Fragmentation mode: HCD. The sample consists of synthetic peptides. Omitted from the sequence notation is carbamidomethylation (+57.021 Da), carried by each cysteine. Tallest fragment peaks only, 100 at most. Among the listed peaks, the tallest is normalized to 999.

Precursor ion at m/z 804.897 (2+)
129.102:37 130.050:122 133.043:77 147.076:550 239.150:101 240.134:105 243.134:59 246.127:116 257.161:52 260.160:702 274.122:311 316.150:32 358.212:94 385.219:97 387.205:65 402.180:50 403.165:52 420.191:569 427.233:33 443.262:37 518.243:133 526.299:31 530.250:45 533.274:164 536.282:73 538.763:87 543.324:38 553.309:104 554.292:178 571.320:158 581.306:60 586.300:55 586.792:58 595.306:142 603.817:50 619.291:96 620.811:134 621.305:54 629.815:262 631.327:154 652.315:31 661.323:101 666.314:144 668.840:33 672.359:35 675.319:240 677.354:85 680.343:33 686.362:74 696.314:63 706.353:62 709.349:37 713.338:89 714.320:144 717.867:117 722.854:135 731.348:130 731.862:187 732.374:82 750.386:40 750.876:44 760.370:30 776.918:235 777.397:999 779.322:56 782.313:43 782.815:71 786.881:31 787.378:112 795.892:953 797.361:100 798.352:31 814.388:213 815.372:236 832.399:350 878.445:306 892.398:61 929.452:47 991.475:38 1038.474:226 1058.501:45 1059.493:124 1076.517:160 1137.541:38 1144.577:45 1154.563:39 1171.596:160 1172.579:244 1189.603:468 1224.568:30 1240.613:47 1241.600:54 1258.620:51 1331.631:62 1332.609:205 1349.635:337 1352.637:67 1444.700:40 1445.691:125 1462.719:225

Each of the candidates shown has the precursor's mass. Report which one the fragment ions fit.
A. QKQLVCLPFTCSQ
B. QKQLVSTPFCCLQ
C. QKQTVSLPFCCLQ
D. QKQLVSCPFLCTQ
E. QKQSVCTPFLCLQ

Answer: E, QKQSVCTPFLCLQ. Per candidate, the matched b and y ions number 7 for A, 13 for B, 14 for C, 7 for D and 25 for E.

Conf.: firm
Peak identities: 130.050 = y1-17 | 133.043 = immonium C(cam) | 147.076 = y1 | 239.150 = b2-18 | 240.134 = b2-17 | 243.134 = y2-17 | 246.127 = internal LC-28 | 257.161 = b2 | 260.160 = y2 | 274.122 = internal LC | 358.212 = internal PFL | 385.219 = b3 | 387.205 = internal LCL | 402.180 = y3-18 | 403.165 = y3-17 | 420.191 = y3 | 443.262 = internal KQSV | 518.243 = internal PFLC | 530.250 = b9-17^2+ | 533.274 = y4 | 538.763 = b9^2+ | 543.324 = a5 | 553.309 = b5-18 | 554.292 = b5-17 | 571.320 = b5 | 586.300 = b10-18^2+ | 586.792 = b10-17^2+ | 595.306 = b10^2+ | 631.327 = internal PFLCL | 666.314 = b11-18^2+ | 675.319 = b11^2+ | 680.343 = y5 | 713.338 = b6-18 | 714.320 = b6-17 | 722.854 = b12-18^2+ | 731.348 = b6 | 731.862 = b12^2+ | 760.370 = y6-17 | 777.397 = y6 | 795.892 = precursor-18^2+ | 814.388 = b7-18 | 815.372 = b7-17 | 832.399 = b7 | 878.445 = y7 | 929.452 = b8 | 1038.474 = y8 | 1058.501 = b9-18 | 1059.493 = b9-17 | 1076.517 = b9 | 1137.541 = y9 | 1171.596 = b10-18 | 1172.579 = b10-17 | 1189.603 = b10 | 1224.568 = y10 | 1331.631 = b11-18 | 1332.609 = b11-17 | 1349.635 = b11 | 1352.637 = y11 | 1444.700 = b12-18 | 1445.691 = b12-17 | 1462.719 = b12